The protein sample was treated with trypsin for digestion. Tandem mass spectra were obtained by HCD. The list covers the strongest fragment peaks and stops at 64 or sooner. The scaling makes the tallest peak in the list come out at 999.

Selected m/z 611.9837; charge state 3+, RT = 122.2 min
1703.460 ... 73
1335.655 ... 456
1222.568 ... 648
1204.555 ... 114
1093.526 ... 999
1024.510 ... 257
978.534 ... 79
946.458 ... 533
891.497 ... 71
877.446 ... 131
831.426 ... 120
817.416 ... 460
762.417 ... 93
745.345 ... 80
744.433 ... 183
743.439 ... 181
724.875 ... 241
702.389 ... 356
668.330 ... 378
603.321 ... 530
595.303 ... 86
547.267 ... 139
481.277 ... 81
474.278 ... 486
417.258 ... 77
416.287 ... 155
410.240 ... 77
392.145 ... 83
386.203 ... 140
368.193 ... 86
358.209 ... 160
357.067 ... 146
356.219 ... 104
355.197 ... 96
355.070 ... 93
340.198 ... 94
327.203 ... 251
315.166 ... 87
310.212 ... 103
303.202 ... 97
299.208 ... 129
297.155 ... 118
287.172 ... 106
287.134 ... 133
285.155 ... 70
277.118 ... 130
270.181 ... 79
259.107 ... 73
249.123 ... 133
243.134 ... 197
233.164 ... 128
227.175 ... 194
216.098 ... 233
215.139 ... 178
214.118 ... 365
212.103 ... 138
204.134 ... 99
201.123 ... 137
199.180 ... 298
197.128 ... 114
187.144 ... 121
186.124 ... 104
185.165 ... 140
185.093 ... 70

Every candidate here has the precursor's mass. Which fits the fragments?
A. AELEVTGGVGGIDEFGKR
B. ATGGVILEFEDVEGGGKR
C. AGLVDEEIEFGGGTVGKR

ATGGVILEFEDVEGGGKR (B).

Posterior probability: 0.99
Peak labels:
m/z 186.12: internal GK
m/z 199.18: internal IL-28
m/z 212.10: b3-18
m/z 214.12: internal GGV
m/z 215.14: internal LE-28
m/z 216.10: internal TGG
m/z 227.18: internal IL
m/z 243.13: internal LE
m/z 249.12: internal EF-28
m/z 259.11: internal EF-18
m/z 270.18: internal GVI
m/z 277.12: internal EF
m/z 287.13: b4
m/z 315.17: internal TGGV
m/z 327.20: internal GGVI
m/z 356.22: internal ILE
m/z 358.21: a5
m/z 368.19: b5-18
m/z 386.20: b5
m/z 392.15: internal FED
m/z 417.26: y4
m/z 474.28: y5
m/z 481.28: b6-18
m/z 547.27: y10^2+
m/z 603.32: y6
m/z 668.33: y12^2+
m/z 702.39: y7
m/z 724.88: y13^2+
m/z 817.42: y8
m/z 831.43: y16^2+
m/z 946.46: y9
m/z 1093.53: y10
m/z 1204.56: y11-18
m/z 1222.57: y11
m/z 1335.66: y12